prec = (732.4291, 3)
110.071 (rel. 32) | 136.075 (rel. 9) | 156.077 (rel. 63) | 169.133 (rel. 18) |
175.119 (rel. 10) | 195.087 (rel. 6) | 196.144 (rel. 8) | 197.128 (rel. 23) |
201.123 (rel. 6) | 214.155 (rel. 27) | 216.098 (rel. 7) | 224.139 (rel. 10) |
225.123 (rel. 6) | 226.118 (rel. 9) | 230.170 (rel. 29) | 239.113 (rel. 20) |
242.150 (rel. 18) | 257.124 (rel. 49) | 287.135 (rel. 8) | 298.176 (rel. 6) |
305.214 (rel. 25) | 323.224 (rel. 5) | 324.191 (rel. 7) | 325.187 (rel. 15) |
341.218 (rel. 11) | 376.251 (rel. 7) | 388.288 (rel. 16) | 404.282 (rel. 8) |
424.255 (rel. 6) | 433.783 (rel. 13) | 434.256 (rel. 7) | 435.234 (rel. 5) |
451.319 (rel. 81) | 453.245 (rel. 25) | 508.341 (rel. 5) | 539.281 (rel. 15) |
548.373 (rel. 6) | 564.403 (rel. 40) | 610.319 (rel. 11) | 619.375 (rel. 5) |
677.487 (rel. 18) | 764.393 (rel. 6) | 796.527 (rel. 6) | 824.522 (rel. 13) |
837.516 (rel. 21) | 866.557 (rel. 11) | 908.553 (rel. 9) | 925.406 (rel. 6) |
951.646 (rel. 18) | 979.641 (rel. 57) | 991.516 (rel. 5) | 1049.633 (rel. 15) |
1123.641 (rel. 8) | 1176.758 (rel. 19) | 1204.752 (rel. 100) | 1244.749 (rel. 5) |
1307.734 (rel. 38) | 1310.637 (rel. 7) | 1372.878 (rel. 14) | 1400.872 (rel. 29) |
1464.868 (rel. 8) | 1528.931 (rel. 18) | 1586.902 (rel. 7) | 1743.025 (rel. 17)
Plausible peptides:
1. (tmtpro)-EK(tmtpro)LPQPVQVDPVTH [confident, 99%]
Formula: C87[13C]14H165N21[15N]4O28 | Intensity explained: 55% | Backbone bonds with an ion: 9 of 13 | Taxon: Mus musculus
Assigned peaks: 110.071 (immonium H) | 156.077 (y(1)) | 169.133 (int PV-CO) | 197.128 (int PV) | 201.123 (int VT) | 226.118 (int PQ) | 239.113 (y(2)-H2O) | 257.124 (y(2)) | 298.176 (int PVT) | 305.214 (whole tag) | 325.187 (int QPV) | 424.255 (int PVQV) | 433.783 (b(2)(2+)) | 434.256 (b(1)) | 435.234 (y(4)-H2O) | 453.245 (y(4)) | 539.281 (int PVQVD) | 866.557 (b(2)) | 951.646 (a(3)) | 979.641 (b(3)) | 991.516 (y(9)) | 1176.758 (a(5)) | 1204.752 (b(5)) | 1372.878 (a(7)) | 1400.872 (b(7)) | 1528.931 (b(8)) | 1743.025 (b(10))

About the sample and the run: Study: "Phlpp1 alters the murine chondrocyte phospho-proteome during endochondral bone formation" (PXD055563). Sample origin: Mus musculus. Conditions of this sample: material: chondrocytes; extract: total protein (unenriched); fraction: 04. Protease for the digest: trypsin. Data acquired on Orbitrap Fusion Lumos.